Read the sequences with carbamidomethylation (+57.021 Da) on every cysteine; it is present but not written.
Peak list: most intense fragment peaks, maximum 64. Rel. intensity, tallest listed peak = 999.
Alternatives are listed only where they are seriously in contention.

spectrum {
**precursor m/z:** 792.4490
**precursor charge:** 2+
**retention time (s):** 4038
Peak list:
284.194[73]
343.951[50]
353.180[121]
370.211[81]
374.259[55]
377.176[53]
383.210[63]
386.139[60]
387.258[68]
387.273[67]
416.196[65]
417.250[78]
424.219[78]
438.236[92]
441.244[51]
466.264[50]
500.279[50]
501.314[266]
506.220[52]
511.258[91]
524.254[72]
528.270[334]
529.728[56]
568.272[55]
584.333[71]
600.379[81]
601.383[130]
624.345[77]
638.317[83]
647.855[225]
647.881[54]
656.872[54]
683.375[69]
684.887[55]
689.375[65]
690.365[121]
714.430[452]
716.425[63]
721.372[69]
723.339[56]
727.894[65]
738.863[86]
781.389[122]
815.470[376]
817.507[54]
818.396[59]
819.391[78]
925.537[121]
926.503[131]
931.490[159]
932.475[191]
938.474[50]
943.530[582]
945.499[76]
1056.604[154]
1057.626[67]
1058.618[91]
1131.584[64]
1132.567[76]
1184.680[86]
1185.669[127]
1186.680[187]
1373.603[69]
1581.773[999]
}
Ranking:
1. LSAQQLQTNVNVLR 0.99
Modifications: none; Elemental formula: C67H118N22O22; Monoisotopic mass: 1582.8791 Da; Mass error: +2.7 ppm; Backbone bonds with an ion: 9 of 13; Protein match: Uncharacterized protein P8B7.02 (SPBP8B7.02, O94252); Taxon: Schizosaccharomyces pombe
Identified fragments: 943.53 is y(8) | 714.43 is y(6) | 815.47 is y(7) | 528.27 is b(5) | 501.31 is y(4) | 647.86 is y(11)-H2O^2+ | 1056.60 is y(9) | 926.50 is y(8)-NH3 | 925.54 is y(8)-H2O | 511.26 is b(5)-NH3 | 1184.68 is y(10) | 600.38 is y(5) | 624.35 is b(6)-NH3 | 584.33 is y(10)-NH3^2+ | 683.38 is y(12)-H2O^2+ | 387.27 is y(3) | 656.87 is y(11)^2+ | 441.24 is int(AQQL) | 500.28 is a(5)

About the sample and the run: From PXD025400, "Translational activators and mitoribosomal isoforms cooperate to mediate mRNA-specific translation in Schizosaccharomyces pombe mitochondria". Source organism: Schizosaccharomyces pombe 927. Peptides were produced with trypsin as the protease. The instrument used was timsTOF Pro.